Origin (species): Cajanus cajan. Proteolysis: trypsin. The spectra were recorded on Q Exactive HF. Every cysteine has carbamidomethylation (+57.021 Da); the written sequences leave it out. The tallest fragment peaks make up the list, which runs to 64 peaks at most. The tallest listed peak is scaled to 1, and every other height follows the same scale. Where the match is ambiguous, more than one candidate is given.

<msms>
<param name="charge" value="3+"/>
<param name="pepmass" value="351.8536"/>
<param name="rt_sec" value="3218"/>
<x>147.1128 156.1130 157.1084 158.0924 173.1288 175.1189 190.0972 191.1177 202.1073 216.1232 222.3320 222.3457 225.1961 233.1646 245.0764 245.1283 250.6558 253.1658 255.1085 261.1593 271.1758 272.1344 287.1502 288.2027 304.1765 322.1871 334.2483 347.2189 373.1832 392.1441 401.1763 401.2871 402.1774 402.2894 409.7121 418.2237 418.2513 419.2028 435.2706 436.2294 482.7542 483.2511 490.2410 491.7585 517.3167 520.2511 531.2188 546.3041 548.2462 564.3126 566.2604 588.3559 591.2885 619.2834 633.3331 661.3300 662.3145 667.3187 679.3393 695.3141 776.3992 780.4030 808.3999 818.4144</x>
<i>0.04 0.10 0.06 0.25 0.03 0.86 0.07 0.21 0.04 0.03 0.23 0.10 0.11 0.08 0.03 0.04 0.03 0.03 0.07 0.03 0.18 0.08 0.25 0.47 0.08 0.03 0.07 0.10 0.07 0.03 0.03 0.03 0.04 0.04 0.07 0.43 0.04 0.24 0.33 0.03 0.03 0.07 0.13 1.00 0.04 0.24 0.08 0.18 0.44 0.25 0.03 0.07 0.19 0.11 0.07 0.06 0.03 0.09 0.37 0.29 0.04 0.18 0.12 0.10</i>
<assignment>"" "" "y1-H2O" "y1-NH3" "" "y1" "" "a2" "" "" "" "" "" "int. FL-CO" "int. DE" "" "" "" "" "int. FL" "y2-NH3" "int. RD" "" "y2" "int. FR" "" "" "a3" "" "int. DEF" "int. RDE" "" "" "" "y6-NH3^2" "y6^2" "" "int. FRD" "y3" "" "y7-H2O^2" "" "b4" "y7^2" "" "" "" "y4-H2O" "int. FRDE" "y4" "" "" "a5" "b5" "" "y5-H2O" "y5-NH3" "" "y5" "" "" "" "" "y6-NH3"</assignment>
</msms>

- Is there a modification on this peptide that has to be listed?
  No.

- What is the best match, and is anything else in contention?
  AFRDEFLR
Confidence: confident

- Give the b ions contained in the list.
  b4 and b5.

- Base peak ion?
  m/z 491.7585 is assigned as y7^2, that is, the last 7 residues (FRDEFLR), charge 2+.

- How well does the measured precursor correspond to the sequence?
  Theoretical m/z 351.8541; mass error -1.3 ppm.

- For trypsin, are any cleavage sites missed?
  1 in total, after R3.